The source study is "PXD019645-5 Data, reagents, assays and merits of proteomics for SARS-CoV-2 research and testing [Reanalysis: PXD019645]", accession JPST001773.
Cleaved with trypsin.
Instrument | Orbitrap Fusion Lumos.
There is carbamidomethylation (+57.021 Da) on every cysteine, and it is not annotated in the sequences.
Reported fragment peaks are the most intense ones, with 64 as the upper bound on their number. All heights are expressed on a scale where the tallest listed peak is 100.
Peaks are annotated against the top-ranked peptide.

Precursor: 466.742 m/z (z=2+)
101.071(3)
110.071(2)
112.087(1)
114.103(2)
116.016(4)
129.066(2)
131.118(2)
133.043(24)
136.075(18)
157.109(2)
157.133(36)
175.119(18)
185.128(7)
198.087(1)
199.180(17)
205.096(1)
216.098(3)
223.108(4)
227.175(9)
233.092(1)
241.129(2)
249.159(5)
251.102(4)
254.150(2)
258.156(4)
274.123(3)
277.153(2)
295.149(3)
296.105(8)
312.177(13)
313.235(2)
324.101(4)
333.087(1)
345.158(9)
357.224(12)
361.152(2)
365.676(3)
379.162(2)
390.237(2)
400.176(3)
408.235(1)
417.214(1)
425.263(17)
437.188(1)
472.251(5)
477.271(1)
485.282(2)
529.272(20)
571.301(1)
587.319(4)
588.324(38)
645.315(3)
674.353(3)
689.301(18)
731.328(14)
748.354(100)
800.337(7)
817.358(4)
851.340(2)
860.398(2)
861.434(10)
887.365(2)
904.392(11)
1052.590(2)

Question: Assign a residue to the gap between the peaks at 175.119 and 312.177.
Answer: Gap of 137.058 observed, consistent with residue mass 137.059 for histidine (H).

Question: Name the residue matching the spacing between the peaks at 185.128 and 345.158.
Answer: Delta = 160.030; match: cysteine (C) with carbamidomethylation (residue mass 160.031).

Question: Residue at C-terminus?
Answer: R, arginine.

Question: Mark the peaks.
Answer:
ion	m/z
y5	748.354
y4	588.324
a2	157.133
imm. C(cam)	133.043
y1	175.119
imm. Y	136.075
y3	425.263
y5-NH3	731.328
y2	312.177
y6	861.434
b3	345.158
int. CY-CO	296.105
b2	185.128
int. YI-CO	249.159
int. CY	324.101
y2-NH3	295.149
int. LC	274.123
int. YI	277.153
imm. H	110.071
y1-H2O	157.109
imm. R-NH3	112.087
int. LCY	437.188
y3-NH3	408.235
y4-NH3	571.301

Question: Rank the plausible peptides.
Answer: ALCYIHR (confidence 99%)

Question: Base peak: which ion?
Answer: That peak, m/z 748.354, is y5: the last 5 residues (CYIHR), charge 1+.